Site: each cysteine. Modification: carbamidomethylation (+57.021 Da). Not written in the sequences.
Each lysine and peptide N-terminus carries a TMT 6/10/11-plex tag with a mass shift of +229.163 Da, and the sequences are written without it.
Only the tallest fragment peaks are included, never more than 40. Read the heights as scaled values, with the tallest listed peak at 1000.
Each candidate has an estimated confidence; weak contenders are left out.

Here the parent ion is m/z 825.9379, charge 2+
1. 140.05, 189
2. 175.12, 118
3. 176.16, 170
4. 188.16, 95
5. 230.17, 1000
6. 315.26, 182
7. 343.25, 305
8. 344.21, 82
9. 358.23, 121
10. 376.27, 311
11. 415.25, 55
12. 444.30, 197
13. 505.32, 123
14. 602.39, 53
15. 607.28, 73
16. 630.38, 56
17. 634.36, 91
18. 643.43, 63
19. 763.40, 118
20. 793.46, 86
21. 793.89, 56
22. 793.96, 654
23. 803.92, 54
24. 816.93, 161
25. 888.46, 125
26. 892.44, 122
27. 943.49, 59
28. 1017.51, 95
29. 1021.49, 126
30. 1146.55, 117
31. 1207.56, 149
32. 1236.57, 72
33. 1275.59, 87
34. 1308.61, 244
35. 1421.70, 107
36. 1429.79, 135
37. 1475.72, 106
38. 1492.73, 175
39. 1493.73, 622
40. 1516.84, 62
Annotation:
whole tag: 230.17
a1: 315.26
b1: 343.25
y1: 376.27
b2: 444.30
y2: 505.32
a3: 602.39
b3: 630.38
y3: 634.36
y4: 763.40
prec-H2O++: 816.93
b5: 888.46
y5: 892.44
b6: 1017.51
y6: 1021.49
b7: 1146.55
y7: 1207.56
b8: 1275.59
y8: 1308.61
ID: LTWEEEEEK
ID confidence: very strong
Mods: only the fixed ones
Theoretical neutral mass: 1649.8554 Da
Mass error: +3.5 ppm
Explained intensity: 54%
Cleavages seen: 8 of 8
Source protein: Uncharacterized protein (NEMVEDRAFT_v1g178940, A7RK66)
Residues: 1234-1242
Taxon: Nematostella vectensis
Measured neutral mass: 1649.861 Da

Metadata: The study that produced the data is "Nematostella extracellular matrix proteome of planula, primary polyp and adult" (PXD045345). The sample was prepared from Nematostella vectensis. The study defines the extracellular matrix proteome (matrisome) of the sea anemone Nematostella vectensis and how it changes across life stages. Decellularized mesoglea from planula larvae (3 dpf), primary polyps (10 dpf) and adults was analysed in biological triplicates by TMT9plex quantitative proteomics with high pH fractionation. The sample: material: decellularized mesoglea (extracellular matrix). Digestion: trypsin. Instrument of acquisition: Q Exactive.